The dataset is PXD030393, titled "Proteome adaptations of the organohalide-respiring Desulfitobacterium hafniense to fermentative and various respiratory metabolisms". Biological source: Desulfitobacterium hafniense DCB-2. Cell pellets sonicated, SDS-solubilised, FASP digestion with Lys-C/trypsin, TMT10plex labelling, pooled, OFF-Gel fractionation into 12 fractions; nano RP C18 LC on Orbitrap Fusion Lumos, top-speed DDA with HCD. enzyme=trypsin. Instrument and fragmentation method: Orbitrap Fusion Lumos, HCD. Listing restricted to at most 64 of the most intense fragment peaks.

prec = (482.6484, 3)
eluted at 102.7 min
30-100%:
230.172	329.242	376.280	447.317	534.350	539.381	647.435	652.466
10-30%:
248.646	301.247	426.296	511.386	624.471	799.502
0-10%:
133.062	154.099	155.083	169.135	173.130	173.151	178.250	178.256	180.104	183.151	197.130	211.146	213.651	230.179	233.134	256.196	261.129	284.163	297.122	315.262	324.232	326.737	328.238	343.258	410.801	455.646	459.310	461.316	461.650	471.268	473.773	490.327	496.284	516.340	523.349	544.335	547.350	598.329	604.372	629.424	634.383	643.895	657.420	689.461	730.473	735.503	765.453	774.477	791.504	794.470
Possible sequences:
* [+229.1629]-VPILM[+15.9949]LSAK[+229.1629] (moderate, 80%)
* [+229.1629]-VPIIM[+15.9949]LSAK[+229.1629] (very low, 15%)
Mass alone cannot separate the I and L versions.
Precursor neutral mass: 1444.923 Da
Explained peaks under the best match: int(PI-CO) 183.151, int(PI) 211.146, whole tag 230.172, int(LM[+15.9949]-CO) 233.134, int(LM[+15.9949]) 261.129, a1 301.247, int(PIL) 324.232, b1 329.242, y1 376.280, b2 426.296, y2 447.317, p-CH4SO^3 461.316, p-CH4SO^3 M+1 461.650, int(PILM[+15.9949]) 471.268, a3 511.386, y3-H2O 516.340, y3 534.350, b3 539.381, a4 624.471, y4-H2O 629.424, y4 647.435, b4 652.466, y5-CH4SO 730.473, b5-CH4SO 735.503, y5 794.470, b5 799.502